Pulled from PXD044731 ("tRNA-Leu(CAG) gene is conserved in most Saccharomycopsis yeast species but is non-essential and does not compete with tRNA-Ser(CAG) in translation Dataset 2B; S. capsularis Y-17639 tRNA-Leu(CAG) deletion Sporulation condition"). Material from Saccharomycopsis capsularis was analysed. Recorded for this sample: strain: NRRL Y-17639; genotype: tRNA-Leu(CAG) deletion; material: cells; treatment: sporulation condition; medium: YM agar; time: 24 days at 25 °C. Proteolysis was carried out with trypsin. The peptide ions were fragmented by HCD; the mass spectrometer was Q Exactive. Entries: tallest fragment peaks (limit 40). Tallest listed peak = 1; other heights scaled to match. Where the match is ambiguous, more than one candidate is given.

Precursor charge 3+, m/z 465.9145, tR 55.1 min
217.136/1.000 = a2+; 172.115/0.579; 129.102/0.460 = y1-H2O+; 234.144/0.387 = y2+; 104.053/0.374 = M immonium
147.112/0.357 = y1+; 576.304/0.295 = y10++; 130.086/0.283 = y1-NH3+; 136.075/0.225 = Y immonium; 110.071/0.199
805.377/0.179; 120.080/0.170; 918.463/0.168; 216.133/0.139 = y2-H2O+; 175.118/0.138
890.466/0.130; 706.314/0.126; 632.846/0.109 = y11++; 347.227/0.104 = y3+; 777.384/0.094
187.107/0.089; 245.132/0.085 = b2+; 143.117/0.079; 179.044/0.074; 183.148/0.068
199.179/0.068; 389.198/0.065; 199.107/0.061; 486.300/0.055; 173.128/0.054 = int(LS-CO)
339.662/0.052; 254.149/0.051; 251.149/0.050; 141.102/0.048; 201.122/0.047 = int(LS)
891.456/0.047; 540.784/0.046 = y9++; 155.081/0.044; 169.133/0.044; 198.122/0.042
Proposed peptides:
1. MIAADREYVLSK (prob. 0.99)
Formula: C61H102N16O19S
Theoretical neutral mass: 1394.7228 Da
Matched intensity: 59%
Bonds covered: 6 of 11
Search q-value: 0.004
Protein match: homocitrate synthase (DASC09_000470, A0AAV5QDG0)
Location: 275-286
Precursor neutral mass: 1394.722 Da
Stretches of unproven order: A4-V9